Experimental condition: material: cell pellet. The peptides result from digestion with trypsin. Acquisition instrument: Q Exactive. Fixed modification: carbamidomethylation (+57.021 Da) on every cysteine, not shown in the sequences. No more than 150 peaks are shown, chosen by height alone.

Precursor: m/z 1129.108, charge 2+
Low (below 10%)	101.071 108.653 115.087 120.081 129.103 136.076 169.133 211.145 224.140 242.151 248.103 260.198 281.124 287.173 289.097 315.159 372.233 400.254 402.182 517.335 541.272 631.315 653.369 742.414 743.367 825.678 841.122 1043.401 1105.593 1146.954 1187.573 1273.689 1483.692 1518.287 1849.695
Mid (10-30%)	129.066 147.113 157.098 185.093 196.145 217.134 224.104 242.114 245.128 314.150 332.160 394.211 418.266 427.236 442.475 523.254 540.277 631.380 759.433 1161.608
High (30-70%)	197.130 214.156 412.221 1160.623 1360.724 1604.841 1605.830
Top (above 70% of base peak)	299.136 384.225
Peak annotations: 101.071 = a1; 120.081 = imm(F); 129.103 = y1-18; 147.113 = y1; 214.156 = a2; 224.104 = int(PSG-18); 224.140 = b2-18; 242.114 = int(PSG); 242.151 = b2; 260.198 = y2; 289.097 = int(GCA); 299.136 = int(PSGG); 314.150 = int(PFS-18); 332.160 = int(PFS); 400.254 = y4-18; 402.182 = int(IGCA); 412.221 = int(PSGGL); 418.266 = y4; 517.335 = y5; 523.254 = b6-17; 540.277 = b6; 631.380 = y6; 653.369 = b7; 742.414 = y7-17; 759.433 = y7; 1160.623 = y11; 1273.689 = y12; 1360.724 = y13; 1604.841 = y15
Best hit: QIPSGGLPFSIGCAIQNVGTLK
Estimated confidence: 0.99
Mods: only the fixed ones
Calculated monoisotopic mass: 2256.1936 Da
Explained intensity: 57%
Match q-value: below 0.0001
Protein: Ion-translocating oxidoreductase complex subunit C (rnfC, A0A0B7GX01)
Residues: 257-278
Neutral mass: 2256.201 Da
Residues the ladder does not order: Q1-I2, P3-G6, P8-F9, G12-I15, G19-T20